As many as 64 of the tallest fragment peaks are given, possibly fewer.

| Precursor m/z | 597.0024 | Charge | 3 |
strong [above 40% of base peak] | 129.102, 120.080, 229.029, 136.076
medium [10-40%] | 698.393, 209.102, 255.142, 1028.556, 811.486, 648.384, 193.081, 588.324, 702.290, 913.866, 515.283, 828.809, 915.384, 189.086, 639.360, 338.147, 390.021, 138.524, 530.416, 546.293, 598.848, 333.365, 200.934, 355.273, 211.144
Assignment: KIIVDELKQEVISTSS
Estimated confidence: 90%
Competing matches: none close
Mods: none
Cleavages seen: 6 of 15
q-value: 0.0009
Protein: Small ribosomal subunit protein RACK1 (RACK1, P63244)
Position in protein: 264-279
Taxon: Homo sapiens
Precursor neutral mass: 1787.985 Da
Ion assignments: 193.081 (y2), 355.273 (b3), 546.293 (y10++), 598.848 (b10++), 648.384 (b11++), 811.486 (b7)

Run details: Sample source (organism): Homo sapiens. Sarkosyl-insoluble pellets from frontal cortex of Alzheimer's disease brains were analysed by quantitative proteomics to measure amyloid-beta and tau peptides and their modifications. All runs are from AD brains; there is no control group. Sample conditions: material: frontal cortex; clinical group: Alzheimer's disease. Proteins were cut into peptides with Lys-N. Spectra from Orbitrap Eclipse, fragmentation method HCD.